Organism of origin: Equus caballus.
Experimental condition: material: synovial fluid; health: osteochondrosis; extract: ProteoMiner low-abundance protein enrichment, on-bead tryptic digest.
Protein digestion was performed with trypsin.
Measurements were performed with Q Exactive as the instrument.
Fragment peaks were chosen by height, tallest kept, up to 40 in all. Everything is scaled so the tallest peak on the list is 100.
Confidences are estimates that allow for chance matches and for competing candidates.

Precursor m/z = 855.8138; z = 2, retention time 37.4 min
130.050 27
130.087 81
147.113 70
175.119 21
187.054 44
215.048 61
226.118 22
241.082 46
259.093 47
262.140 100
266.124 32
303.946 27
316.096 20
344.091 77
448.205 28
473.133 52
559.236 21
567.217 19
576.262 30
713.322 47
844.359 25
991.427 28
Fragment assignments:
  147.113 y1
  262.140 y2
  448.205 y4
  576.262 y5
  713.322 y6
  844.359 y7
  991.427 y8
  215.048 b2
  344.091 b3
  473.133 b4
  130.087 y1-NH3
  559.236 y5-NH3
  187.054 a2
  316.096 a3
  241.082 int EE-H2O
  259.093 int EE
  266.124 int HQ
Best match: C[Pyro-carbamidomethyl]AEESC[Carbamidomethyl]FMHQADDK
Reliability: 0.75
Precursor neutral mass: 1709.613 Da